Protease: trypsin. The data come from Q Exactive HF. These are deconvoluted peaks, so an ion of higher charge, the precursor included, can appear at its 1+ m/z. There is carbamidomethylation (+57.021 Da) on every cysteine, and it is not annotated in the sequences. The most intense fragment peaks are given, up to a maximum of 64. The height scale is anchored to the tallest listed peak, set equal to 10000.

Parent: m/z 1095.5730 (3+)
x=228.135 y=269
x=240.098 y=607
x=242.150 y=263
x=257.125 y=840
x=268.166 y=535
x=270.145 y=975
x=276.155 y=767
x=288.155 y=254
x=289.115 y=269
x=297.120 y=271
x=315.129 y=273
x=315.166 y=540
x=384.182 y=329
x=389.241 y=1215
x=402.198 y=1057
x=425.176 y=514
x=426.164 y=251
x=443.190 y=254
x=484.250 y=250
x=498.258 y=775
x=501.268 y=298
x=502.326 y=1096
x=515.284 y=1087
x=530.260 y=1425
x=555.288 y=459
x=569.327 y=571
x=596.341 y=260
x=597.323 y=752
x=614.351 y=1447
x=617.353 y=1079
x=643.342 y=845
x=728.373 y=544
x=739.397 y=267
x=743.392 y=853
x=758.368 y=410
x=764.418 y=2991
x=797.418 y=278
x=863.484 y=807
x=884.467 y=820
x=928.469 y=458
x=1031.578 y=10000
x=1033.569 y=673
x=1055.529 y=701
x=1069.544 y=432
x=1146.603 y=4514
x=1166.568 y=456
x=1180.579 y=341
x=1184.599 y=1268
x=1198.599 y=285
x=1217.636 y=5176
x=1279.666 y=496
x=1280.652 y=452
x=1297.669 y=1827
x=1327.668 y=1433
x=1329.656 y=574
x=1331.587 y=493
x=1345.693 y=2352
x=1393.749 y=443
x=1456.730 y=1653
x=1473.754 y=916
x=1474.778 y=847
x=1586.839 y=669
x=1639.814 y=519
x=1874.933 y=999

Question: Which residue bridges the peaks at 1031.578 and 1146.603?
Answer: The spacing of 115.025 matches aspartate (D), whose residue mass is 115.027.

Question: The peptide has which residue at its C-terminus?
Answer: Lysine [K].

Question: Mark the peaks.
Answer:
y9+: 1031.578
y11+: 1217.636
y10+: 1146.603
y6+: 764.418
y12+: 1345.693
b12+: 1297.669
y13-NH3+: 1456.730
b6+: 614.351
y12-H2O+: 1327.668
PAVFD internal: 530.260
b11+: 1184.599
y3+: 389.241
y4+: 502.326
b5+: 515.284
y5+: 617.353
SSLN internal: 402.198
y17+: 1874.933
b3-H2O+: 270.145
y13+: 1473.754
b7+: 743.392
PAVFDI internal: 643.342
QQ internal: 257.125
y7+: 863.484
b5-NH3+: 498.258
y2+: 276.155
b6-NH3+: 597.323
y14+: 1586.839
y13-H2O++: 728.373
SLN internal: 315.166
PAV internal: 268.166
b12-H2O+: 1279.666
b9+: 928.469
b11-H2O+: 1166.568
b12-NH3+: 1280.652
b13-NH3+: 1393.749
EGQ internal: 315.129
EGQ-H2O internal: 297.120
LN internal: 228.135
SSN internal: 289.115
QL internal: 242.150
b6-H2O+: 596.341
EGQQ internal: 443.190
b3+: 288.155
NLQQ internal: 484.250

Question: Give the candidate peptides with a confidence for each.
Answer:
- LSSLNVEGQQQLLSSNLQQADPAVFDIIEK [near certain, 98%]

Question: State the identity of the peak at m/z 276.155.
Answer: Assignment for m/z 276.155: y2+, i.e. the last 2 residues (EK), charge 1+.